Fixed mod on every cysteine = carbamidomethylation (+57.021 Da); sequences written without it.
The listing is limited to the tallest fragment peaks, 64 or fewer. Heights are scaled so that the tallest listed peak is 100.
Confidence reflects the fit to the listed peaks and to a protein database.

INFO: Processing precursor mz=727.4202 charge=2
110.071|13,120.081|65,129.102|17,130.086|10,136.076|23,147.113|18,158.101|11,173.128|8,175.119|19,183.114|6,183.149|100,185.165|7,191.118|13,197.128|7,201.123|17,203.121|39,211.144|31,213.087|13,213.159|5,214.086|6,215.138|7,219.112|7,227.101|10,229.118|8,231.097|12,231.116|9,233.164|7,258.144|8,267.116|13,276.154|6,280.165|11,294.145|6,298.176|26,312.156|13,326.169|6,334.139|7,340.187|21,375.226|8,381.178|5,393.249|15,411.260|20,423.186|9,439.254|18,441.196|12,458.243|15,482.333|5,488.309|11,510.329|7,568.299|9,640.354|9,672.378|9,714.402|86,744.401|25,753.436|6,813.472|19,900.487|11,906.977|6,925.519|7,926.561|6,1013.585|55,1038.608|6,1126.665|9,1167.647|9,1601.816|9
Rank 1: MVPISLVPELVEK (almost certain, 99%)
Mods: none
Calculated mass: 1452.8262 Da
Precursor error: -0.2 ppm
Observed mass: 1452.826 Da
Fragment ions: y1-H2O+ (129.102) | y1-NH3+ (130.086) | y1+ (147.113) | a2+ (203.121) | b2+ (231.116) | y2-H2O+ (258.144) | y2+ (276.154) | int. PIS-H2O (280.165) | int. PIS (298.176) | int. VPE (326.169) | int. PEL (340.187) | y3+ (375.226) | int. PISL (411.260) | int. LVPE (439.254) | y4+ (488.309) | int. PISLV (510.329) | int. PELVE (568.299) | y6+ (714.402) | y7+ (813.472) | y8+ (926.561) | y9+ (1013.585) | y10+ (1126.665)

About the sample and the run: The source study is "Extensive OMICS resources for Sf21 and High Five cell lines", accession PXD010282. Species in the dataset: Spodoptera frugiperda and Trichoplusia ni. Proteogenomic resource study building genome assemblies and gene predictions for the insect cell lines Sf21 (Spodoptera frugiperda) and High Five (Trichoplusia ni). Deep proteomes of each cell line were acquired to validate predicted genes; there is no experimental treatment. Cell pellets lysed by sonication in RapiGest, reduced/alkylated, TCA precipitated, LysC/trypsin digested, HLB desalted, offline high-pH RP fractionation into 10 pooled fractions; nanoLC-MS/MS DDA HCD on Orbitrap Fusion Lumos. Recorded for this sample: strain: Sf21; material: cells; extract: tryptic peptides, high pH reversed-phase prefractionated; method: MaxQuant Andromeda peak list, HCD FTMS. Proteins were subjected to digestion with trypsin. Fragment peaks have been charge-reduced to 1+ wherever their charge could be determined.